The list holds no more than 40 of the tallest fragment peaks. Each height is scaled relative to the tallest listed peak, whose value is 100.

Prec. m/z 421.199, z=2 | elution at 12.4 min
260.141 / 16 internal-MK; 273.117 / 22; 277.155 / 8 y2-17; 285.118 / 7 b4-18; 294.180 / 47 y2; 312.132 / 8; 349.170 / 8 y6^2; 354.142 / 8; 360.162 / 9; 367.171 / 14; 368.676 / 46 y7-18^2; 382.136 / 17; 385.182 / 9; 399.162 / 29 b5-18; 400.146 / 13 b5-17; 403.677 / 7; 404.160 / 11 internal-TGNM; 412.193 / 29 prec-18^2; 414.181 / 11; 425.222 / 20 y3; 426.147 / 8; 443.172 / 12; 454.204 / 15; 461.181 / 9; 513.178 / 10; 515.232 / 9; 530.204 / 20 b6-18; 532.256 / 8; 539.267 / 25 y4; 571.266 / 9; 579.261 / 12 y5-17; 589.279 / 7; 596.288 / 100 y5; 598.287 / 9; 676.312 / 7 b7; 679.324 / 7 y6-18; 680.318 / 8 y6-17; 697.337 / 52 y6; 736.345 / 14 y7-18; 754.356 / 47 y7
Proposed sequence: SGTGNMKF (high)
Mods: none
Calculated mass: 840.3800 Da
Explained intensity: 72%
Measured neutral mass: 840.383 Da

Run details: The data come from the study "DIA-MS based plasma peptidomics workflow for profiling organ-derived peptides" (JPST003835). The material is from Mus musculus. Sample details: material: plasma; extract: endogenous peptide extract. No protease was added before measurement. For these measurements the instrument was timsTOF HT.